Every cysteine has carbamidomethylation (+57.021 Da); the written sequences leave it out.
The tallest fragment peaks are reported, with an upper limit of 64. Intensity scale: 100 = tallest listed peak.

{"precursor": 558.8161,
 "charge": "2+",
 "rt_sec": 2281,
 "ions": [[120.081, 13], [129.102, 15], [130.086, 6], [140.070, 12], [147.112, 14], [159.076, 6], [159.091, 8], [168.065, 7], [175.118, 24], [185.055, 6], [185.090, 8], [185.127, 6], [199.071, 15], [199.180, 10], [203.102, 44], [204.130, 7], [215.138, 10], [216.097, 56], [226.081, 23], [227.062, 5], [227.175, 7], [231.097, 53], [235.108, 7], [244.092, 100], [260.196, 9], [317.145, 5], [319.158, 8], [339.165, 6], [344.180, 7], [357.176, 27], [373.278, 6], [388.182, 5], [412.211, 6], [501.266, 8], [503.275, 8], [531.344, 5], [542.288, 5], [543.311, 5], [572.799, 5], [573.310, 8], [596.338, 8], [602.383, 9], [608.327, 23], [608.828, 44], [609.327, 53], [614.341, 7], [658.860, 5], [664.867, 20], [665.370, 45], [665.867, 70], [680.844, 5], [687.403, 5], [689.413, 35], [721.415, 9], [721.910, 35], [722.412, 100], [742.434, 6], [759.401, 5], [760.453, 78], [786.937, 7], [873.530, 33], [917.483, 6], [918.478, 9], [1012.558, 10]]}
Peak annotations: 147.11 = y1 +K; 260.20 = y2 +L; 373.28 = y3 +L; 531.34 = y5 +SA; 602.38 = y6 +A; 689.41 = y7 +S; 760.45 = y8 +A; 873.53 = y9 +I; 244.09 = b2 +NE; 357.18 = b3 +I; 129.10 = y1-H2O; 130.09 = y1-NH3; 742.43 = y8-H2O; 226.08 = b2-H2O; 227.06 = b2-NH3; 339.17 = b3-H2O; 216.10 = a2; 317.15 = int. ASAS
Matches:
#1 NEIASASALLK [secure]
Modifications: none; Formula: C48H85N13O17; Precursor mass error: -0.9 ppm; Cleavages seen: 8 of 10; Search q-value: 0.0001; Protein: Serine/threonine-protein kinase tousled-like 1 (tlk-1, P34314)

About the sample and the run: Organism of origin: Caenorhabditis elegans. Recorded for this sample: material: embryos; treatment: heat stress (26 °C); extract: GFP-Trap immunoprecipitation. Proteins were proteolysed with trypsin. Run on Orbitrap Exploris 480, fragmented with HCD.